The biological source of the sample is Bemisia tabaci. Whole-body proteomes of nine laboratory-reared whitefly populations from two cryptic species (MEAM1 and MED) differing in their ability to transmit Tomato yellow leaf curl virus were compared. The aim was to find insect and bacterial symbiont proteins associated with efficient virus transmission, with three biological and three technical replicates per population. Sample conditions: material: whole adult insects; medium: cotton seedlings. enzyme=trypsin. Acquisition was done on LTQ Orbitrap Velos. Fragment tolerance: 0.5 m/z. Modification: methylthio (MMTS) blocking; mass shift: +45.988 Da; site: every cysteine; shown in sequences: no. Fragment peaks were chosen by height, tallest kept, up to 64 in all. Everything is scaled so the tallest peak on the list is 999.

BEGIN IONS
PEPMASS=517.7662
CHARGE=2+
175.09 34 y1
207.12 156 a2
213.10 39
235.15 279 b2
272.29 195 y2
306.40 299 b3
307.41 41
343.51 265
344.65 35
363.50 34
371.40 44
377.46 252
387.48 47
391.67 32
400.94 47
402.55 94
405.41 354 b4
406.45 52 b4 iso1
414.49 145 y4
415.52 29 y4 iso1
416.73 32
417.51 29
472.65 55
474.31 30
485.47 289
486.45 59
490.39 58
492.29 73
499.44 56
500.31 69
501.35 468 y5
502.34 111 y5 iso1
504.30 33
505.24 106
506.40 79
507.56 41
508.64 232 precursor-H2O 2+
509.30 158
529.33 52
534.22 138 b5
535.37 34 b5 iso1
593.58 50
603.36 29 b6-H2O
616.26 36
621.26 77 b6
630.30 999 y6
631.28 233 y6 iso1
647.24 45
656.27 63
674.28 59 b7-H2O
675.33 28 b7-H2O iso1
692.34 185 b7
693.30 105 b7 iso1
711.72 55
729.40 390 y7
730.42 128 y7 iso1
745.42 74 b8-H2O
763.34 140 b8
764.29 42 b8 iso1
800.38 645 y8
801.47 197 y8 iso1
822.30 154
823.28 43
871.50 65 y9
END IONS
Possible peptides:
1. YAAVESAAPR | firm
Molecular formula: C45H71N13O15
Theoretical neutral mass: 1033.5193 Da
Error: -1.4 ppm
Matched intensity: 70%
Bonds covered: 9 of 9
Source protein: Cuticular protein (BEMITA_LOCUS8141, A0A9P0F2L7)
Location: 251-260
Protein's organism: Bemisia tabaci
Observed mass: 1033.518 Da
Residues the ladder does not order: none